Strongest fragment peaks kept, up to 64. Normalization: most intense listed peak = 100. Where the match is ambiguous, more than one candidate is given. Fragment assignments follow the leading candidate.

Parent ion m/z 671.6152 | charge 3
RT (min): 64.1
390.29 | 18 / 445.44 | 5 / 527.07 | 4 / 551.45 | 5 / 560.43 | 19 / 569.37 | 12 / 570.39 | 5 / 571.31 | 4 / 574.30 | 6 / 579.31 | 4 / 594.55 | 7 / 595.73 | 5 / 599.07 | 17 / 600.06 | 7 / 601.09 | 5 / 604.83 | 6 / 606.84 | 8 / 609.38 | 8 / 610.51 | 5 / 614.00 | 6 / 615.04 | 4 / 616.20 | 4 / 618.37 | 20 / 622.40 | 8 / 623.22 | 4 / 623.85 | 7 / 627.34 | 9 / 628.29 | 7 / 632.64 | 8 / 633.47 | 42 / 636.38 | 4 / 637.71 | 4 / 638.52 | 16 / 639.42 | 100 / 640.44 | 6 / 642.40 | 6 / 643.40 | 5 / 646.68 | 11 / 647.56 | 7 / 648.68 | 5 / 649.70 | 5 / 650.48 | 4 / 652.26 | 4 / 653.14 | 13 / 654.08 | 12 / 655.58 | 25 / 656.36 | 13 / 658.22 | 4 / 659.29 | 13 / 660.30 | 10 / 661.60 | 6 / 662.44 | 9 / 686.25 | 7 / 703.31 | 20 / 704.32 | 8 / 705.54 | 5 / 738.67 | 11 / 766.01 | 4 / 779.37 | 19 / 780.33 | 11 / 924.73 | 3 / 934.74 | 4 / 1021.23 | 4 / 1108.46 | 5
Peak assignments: 638.52 is b12^2; 639.42 is p-H3PO4^3; 686.25 is b6-NH3; 703.31 is b6; 704.32 is b6 iso1; 1108.46 is y11
Leading candidate: SNEC(+57.02)LVSDSPEGSPALS(+79.97)PS
Confidence: 0.60
Lower-ranked matches: SNEC(+57.02)LVSDS(+79.97)PEGSPALSPS, probability 0.20; SNEC(+57.02)LVSDSPEGS(+79.97)PALSPS, probability 0.10
Same sequence; the site is what is uncertain.
Protein: RUN domain-containing protein 3A (Rundc3a, O08576) | Organism: Mus musculus

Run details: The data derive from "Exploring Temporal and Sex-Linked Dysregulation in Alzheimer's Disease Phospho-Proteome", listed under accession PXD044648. Organism: Mus musculus. Recorded for this sample: material: hippocampus; time: 9 months of age; extract: TiO2-enriched phosphopeptides. Protease for the digest: trypsin. Spectra were recorded on LTQ Orbitrap Elite using CID fragmentation. Fragment tolerance: 0.5 m/z.